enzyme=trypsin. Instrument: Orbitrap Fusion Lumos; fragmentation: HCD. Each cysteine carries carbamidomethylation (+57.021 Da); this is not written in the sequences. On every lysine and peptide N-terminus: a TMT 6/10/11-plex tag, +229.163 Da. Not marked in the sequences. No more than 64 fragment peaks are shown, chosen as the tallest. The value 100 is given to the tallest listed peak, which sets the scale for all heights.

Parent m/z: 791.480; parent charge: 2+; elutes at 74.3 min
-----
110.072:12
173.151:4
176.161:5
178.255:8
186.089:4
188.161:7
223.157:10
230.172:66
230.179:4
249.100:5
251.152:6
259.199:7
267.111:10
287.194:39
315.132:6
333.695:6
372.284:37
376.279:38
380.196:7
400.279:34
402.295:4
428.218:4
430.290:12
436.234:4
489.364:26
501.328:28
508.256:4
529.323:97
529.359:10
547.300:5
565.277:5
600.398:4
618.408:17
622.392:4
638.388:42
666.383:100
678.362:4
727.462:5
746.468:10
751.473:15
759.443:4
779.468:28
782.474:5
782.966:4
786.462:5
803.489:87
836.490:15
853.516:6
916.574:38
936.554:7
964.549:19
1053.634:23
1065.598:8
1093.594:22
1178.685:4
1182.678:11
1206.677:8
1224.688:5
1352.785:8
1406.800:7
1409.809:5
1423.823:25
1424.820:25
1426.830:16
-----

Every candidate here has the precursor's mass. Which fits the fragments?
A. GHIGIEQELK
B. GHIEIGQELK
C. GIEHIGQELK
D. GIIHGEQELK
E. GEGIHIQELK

It is C, GIEHIGQELK.

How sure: 0.99
Peak labels: 666.38 [b4]; 529.32 [b3]; 803.49 [y5]; 230.17 [whole tag]; 638.39 [a4]; 287.19 [b1]; 376.28 [y1]; 916.57 [y6]; 372.28 [a2]; 400.28 [b2]; 779.47 [b5]; 501.33 [a3]; 489.36 [y2]; 1053.63 [y7]; 1093.59 [b8]; 964.55 [b7]; 618.41 [y3]; 751.47 [a5]; 836.49 [b6]; 110.07 [immonium H]; 1182.68 [y8]; 746.47 [y4]; 223.16 [int. HI-CO]; 267.11 [int. EH]; 1206.68 [b9]; 1065.60 [a8]; 380.20 [int. IEH]; 936.55 [a7]; 259.20 [a1]; 251.15 [int. HI]; 315.13 [int. GQE]; 249.10 [int. EH-H2O]; 547.30 [b8++]; 786.46 [y5-NH3]; 782.47 [p-H2O++]; 436.23 [int. HIGQ]; 600.40 [y3-H2O]; 1178.69 [a9]; 782.97 [p-NH3++]; 186.09 [int. GQ]; 428.22 [int. IGQE]